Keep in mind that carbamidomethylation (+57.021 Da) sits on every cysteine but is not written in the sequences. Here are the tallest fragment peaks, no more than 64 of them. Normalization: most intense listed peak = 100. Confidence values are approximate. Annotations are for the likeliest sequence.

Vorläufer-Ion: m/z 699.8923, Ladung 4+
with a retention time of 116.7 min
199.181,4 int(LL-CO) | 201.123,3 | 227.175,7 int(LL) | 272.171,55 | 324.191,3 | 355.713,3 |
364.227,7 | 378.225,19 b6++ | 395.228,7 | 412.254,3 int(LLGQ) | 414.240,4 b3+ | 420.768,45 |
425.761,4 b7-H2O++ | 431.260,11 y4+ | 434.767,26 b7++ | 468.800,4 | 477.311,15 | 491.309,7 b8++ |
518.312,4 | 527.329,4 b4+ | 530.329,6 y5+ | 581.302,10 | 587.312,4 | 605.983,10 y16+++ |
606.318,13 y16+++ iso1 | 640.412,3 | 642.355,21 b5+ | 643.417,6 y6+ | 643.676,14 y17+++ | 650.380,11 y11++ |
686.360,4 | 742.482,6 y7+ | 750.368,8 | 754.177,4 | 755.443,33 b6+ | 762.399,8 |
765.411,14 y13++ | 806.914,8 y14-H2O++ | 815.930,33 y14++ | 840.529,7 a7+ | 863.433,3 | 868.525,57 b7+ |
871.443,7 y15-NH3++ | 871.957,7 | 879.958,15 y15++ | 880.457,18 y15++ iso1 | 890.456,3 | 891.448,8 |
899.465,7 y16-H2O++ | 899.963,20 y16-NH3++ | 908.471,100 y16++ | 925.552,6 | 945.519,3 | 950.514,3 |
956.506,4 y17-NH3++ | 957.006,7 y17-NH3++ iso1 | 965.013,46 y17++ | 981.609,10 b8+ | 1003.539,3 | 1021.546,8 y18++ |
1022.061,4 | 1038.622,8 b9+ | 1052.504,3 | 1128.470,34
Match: RKEIDLLLGQTDDTRYHVLVNLGK, 0.99
Chemical formula: C123H206N36O38 | Monoisotopic mass: 2795.5294 Da | Intensity explained: 68% | Bonds covered: 14 of 23 | Protein match: U5 small nuclear ribonucleoprotein 200 kDa helicase (SNRNP200, O75643) | Measured neutral mass: 2795.540 Da | Order not fixed by the main ion series: R1-E3, T14-H17, N21-K24

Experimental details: Sample: Homo sapiens. Digestion enzyme: trypsin. Fragmented using HCD.